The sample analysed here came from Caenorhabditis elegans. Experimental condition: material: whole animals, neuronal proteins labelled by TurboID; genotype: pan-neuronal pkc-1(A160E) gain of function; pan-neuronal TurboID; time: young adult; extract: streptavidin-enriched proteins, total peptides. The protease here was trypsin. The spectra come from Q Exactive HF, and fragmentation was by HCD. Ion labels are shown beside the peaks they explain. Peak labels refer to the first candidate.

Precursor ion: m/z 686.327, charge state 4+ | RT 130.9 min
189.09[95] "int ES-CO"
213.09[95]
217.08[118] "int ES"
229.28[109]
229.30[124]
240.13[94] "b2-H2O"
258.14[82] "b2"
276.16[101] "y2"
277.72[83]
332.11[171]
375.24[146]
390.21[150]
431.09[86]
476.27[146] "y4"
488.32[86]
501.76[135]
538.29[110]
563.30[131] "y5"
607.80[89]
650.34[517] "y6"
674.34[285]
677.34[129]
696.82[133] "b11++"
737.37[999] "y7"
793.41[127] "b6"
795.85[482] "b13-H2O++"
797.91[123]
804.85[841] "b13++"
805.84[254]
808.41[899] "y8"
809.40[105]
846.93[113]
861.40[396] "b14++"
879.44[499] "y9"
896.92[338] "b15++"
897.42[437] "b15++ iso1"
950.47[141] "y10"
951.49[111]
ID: EKLC[Carbamidomethyl]YVAHDFESELAAAASSSSLEK
Reliability: 0.99
Modifications: carbamidomethylation on C4; Formula: C118H184N30O43S; Matched intensity: 72%; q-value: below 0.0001; Order taken from the database: E1-K2, L3-V6, A7-E11, S12-E13, S22-L23, E24-K25